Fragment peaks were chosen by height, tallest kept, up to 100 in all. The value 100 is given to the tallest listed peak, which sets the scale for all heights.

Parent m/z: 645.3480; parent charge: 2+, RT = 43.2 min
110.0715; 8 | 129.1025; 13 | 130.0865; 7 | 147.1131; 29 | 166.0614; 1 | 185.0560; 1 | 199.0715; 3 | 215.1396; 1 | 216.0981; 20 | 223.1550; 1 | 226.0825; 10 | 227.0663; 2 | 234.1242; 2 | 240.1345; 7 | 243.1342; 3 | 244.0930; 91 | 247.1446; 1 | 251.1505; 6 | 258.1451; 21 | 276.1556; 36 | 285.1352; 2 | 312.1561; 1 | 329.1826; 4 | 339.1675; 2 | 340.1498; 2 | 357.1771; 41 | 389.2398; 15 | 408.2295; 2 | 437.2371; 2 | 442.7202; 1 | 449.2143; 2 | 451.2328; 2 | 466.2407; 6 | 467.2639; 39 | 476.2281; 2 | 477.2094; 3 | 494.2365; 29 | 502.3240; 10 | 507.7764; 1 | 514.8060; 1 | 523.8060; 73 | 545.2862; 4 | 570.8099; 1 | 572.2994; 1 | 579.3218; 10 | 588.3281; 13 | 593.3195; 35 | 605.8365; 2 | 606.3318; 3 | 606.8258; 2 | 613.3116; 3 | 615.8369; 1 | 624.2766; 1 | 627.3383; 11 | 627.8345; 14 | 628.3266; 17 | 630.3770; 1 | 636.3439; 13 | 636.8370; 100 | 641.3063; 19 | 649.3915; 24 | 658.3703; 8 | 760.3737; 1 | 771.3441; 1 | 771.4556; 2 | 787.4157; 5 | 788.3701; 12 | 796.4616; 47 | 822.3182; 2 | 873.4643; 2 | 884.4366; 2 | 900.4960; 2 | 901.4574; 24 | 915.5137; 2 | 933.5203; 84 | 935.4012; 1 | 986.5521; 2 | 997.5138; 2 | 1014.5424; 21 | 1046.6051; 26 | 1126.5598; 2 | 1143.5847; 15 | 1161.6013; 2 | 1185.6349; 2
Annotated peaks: 110.0715 [imm(H)]; 129.1025 [y1-H2O]; 130.0865 [y1-NH3]; 147.1131 [y1]; 215.1396 [EI-CO internal]; 216.0981 [a2]; 223.1550 [IH-CO internal]; 226.0825 [b2-H2O]; 227.0663 [b2-NH3]; 243.1342 [EI internal]; 244.0930 [b2]; 251.1505 [IH internal]; 258.1451 [y2-H2O]; 276.1556 [y2]; 285.1352 [HF internal]; 329.1826 [a3]; 339.1675 [b3-H2O]; 340.1498 [b3-NH3]; 357.1771 [b3]; 389.2398 [y3]; 408.2295 [FFL internal]; 442.7202 [b7-NH3^2]; 451.2328 [b7^2]; 466.2407 [a4]; 467.2639 [y7^2]; 476.2281 [b4-H2O]; 477.2094 [b4-NH3]; 494.2365 [b4]; 502.3240 [y4]; 507.7764 [b8^2]; 514.8060 [y8-H2O^2]; 523.8060 [y8^2]; 545.2862 [IHFF internal]; 572.2994 [b9^2]; 579.3218 [y9-H2O^2]; 588.3281 [y9^2]; 613.3116 [a5]; 624.2766 [b5-NH3]; 636.3439 [precursor-H2O^2]; 636.8370 [precursor-NH3^2]; 641.3063 [b5]; 649.3915 [y5]; 760.3737 [a6]; 771.3441 [b6-NH3]; 788.3701 [b6]; 796.4616 [y6]; 873.4643 [a7]; 884.4366 [b7-NH3]; 901.4574 [b7]; 915.5137 [y7-H2O]; 933.5203 [y7]; 986.5521 [a8]; 997.5138 [b8-NH3]; 1014.5424 [b8]; 1046.6051 [y8]; 1126.5598 [b9-NH3]; 1143.5847 [b9]
Proposed peptides:
  NEIHFFLIEK: 0.99
Modified residues: none
Molecular formula: C62H92N14O16
Calculated monoisotopic mass: 1288.6816 Da
Intensity explained: 87%
Cleavages seen: 9 of 9
Order not fixed by the main ion series: none

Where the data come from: Sample conditions: run type: standard. Fragmentation | HCD. Material: synthetic peptides.